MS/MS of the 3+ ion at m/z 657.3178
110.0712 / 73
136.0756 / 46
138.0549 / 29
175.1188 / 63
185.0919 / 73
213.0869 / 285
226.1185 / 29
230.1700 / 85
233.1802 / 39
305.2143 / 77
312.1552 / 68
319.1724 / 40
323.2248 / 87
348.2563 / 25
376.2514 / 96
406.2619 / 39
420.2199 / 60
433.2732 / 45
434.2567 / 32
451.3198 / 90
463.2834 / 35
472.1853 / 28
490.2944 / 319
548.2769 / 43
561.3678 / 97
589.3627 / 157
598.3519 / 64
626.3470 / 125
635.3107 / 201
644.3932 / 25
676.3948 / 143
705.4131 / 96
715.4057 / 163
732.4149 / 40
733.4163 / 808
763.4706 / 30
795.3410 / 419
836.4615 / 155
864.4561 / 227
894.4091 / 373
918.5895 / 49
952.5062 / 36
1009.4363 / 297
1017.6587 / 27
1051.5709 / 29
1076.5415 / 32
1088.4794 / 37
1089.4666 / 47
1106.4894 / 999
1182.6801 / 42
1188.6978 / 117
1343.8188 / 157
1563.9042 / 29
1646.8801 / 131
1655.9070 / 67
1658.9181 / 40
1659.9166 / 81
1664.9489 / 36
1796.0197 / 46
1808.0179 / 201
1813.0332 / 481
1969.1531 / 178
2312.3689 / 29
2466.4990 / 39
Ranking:
1. [TMTpro]-AGGVSGMPDVC[Carbamidomethyl]SQTGSR, probability 0.99
Elemental formula: C72[13C]7H133N23[15N]2O29S2
Calculated mass: 1968.9318 Da
Matched intensity: 66%
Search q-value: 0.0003
Protein: Aspartate beta-hydroxylase domain containing 1 (Asphd1, D3ZWE1)
Residues: 85-101
Residues whose order the peaks leave open: G15-S16
Peaks accounted for:
175.12: y1
185.09: int(PD-CO)
213.09: int(PD)
305.21: tag ion
312.16: int(PDV)
319.17: y3
348.26: a1
376.25: b1
420.22: y4
433.27: b2
472.19: int(PDVC[Carbamidomethyl])
490.29: b3
548.28: y5
561.37: a4
589.36: b4
635.31: y6
676.39: b5
715.41: b6-H2O
733.42: b6
795.34: y7
836.46: a7
864.46: b7
894.41: y8
1009.44: y9
1076.54: b9
1088.48: y10-H2O
1089.47: y10-NH3
1106.49: y10

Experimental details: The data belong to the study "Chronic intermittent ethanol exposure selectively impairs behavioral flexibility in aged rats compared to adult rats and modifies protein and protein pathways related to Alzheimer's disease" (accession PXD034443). The sample was obtained from Rattus norvegicus. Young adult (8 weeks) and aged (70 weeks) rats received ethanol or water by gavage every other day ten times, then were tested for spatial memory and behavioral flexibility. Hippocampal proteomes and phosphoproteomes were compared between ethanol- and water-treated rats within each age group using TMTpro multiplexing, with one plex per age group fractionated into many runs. The sample: material: hippocampus; time: young adult (8 weeks old at start); tmt mix: ethanol gavage and water gavage rats; fraction: 20. The protease used was trypsin. Instrument = Q Exactive HF.